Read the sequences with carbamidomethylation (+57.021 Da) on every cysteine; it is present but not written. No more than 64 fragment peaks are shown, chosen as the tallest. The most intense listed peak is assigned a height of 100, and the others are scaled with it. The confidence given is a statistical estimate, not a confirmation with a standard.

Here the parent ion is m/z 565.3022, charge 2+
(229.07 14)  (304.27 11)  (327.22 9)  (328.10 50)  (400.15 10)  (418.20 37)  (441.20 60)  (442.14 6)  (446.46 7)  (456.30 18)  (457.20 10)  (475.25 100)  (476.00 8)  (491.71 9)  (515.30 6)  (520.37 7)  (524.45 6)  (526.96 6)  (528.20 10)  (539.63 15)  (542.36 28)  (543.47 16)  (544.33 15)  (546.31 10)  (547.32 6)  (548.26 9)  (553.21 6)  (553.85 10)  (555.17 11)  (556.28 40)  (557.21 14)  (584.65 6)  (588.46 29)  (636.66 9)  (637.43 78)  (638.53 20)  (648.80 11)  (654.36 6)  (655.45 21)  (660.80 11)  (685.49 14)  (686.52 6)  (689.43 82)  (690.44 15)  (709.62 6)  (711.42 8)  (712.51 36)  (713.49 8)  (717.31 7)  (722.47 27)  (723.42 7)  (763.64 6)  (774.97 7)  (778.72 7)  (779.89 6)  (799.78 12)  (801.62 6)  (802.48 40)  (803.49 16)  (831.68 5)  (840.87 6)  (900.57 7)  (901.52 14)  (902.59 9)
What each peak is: no ion series assigned
Interpretation: not identified
Measured neutral mass: 1128.590 Da

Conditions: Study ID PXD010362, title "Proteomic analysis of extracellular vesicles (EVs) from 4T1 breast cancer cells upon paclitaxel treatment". Species of origin: Mus musculus. What were the spectra measured on? LTQ Orbitrap Elite. Fragment tolerance: 0.5 m/z.